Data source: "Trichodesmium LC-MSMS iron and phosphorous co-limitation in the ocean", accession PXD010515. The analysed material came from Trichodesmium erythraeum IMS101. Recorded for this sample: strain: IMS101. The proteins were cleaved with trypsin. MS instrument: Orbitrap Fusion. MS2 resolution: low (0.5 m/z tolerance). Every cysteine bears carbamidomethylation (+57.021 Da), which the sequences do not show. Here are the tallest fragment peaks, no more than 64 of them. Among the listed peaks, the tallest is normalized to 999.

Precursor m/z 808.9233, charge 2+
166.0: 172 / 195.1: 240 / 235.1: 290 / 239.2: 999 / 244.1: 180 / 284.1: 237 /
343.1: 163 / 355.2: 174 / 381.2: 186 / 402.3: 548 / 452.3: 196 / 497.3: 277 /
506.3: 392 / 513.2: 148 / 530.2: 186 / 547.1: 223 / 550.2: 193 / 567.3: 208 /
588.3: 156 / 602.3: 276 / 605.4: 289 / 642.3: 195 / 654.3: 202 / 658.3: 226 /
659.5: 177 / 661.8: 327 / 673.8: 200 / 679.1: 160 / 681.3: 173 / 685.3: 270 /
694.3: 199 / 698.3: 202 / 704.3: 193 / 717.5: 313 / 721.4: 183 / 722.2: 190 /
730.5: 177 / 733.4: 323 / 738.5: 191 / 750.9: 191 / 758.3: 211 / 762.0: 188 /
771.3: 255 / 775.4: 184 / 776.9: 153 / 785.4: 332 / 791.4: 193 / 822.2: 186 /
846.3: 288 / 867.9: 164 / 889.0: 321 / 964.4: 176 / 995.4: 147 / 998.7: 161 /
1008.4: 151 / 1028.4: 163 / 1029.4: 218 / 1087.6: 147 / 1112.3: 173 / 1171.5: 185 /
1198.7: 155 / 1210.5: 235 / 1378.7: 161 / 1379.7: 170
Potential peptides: {"THYQQLLQVNTSGK": 0.99}
Modified residues: none | Chemical formula: C70H113N21O23 | Calculated monoisotopic mass: 1615.8318 Da | Mass error: +0.1 ppm | Protein: Secondary thiamine-phosphate synthase enzyme (Tery_4457, Q10WD0) | Protein positions: 2-15 | Order not fixed by the main ion series: N10-K14
What each peak is: {"b2": 239.2, "b3": 402.3, "y5": 506.3, "b4-NH3": 513.2, "b4": 530.2, "y6-NH3": 588.3, "y6": 605.4, "b5": 658.3, "y7": 733.4, "y13^2+": 758.3, "b6": 771.3, "y8": 846.3, "b8-NH3": 995.4, "y10": 1087.6, "y11-NH3": 1198.7, "y12": 1378.7, "y12 isotope": 1379.7}